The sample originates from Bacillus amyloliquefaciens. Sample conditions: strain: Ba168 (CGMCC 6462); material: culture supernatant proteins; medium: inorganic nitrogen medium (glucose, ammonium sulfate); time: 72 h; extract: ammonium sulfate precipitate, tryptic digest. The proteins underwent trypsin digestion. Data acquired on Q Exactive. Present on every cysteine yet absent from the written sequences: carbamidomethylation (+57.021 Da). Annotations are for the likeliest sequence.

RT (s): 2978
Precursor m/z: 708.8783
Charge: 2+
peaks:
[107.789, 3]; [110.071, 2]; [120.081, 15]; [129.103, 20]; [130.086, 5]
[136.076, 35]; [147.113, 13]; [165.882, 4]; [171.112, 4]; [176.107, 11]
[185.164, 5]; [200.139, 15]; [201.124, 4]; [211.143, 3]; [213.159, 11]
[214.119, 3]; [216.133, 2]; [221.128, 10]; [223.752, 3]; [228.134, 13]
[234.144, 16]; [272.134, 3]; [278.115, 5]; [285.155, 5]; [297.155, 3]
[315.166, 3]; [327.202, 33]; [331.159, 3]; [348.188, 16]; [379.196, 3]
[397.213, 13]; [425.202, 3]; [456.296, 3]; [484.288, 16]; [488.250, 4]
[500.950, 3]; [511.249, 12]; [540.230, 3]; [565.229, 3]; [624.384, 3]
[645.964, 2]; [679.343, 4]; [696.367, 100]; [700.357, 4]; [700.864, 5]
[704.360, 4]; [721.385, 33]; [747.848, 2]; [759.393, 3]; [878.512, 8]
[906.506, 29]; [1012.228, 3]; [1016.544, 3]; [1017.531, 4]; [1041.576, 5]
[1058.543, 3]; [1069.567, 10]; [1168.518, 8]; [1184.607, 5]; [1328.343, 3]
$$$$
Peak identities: 129.103 is y1-H2O | 130.086 is y1-NH3 | 136.076 is immonium Y | 147.113 is y1 | 185.164 is int VL-CO | 211.143 is int LP | 213.159 is int VL | 216.133 is y2-H2O | 234.144 is y2 | 272.134 is b2 | 278.115 is int YN | 331.159 is y3-NH3 | 348.188 is y3 | 397.213 is b7++ | 484.288 is b4 | 488.250 is int PLYN | 511.249 is y4 | 679.343 is b6-NH3 | 696.367 is b6 | 700.357 is precursor-NH3++ | 700.864 is precursor-NH3++ iso1 | 704.360 is y6-NH3 | 721.385 is y6 | 878.512 is a8 | 906.506 is b8 | 1041.576 is a9 | 1069.567 is b9
Assignment: RDVLPDPLYNSK
Conf.: 99%
Molecular formula: C63H101N17O20 | Explained intensity: 67% | Bond coverage: 8 of 11 | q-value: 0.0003 | Taxon: Bacillus amyloliquefaciens | Neutral mass: 1415.742 Da | Order not shown by the fragments: R1-D2, V3-L4, P5-D6